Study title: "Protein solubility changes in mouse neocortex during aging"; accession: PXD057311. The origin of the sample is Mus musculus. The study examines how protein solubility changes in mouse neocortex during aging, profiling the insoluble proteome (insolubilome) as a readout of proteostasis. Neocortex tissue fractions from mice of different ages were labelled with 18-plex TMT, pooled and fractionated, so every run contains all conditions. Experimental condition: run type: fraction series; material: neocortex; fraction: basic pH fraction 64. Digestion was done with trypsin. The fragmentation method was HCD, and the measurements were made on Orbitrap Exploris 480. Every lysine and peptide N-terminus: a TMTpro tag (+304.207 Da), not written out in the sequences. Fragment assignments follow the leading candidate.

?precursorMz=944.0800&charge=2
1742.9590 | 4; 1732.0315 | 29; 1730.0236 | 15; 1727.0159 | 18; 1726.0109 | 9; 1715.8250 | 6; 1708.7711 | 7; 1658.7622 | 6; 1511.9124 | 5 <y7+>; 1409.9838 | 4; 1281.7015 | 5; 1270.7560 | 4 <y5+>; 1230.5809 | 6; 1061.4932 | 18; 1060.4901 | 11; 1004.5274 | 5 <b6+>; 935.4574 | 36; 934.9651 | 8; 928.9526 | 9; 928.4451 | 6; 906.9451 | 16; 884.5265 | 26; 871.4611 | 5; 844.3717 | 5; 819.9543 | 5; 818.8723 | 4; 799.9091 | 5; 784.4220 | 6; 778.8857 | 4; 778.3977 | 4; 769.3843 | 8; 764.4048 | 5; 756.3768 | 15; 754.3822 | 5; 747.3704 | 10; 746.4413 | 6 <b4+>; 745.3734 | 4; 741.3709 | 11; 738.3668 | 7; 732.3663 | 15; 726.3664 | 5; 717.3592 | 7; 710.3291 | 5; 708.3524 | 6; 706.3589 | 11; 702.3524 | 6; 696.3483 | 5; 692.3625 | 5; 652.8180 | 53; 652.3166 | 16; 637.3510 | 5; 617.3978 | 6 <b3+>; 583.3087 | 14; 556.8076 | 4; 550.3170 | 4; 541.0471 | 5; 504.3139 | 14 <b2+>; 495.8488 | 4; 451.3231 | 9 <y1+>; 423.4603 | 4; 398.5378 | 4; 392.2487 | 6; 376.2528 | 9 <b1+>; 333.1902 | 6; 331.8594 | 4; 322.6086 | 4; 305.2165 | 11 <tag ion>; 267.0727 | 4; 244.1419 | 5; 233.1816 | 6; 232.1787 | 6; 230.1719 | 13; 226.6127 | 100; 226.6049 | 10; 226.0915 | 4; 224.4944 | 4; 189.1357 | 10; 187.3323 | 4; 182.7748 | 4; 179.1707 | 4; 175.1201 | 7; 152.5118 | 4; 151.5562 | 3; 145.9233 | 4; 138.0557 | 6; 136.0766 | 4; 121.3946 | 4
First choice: AQLEEEKK
Confidence: 80%
Runners-up: AQIEEEKK, probability 10%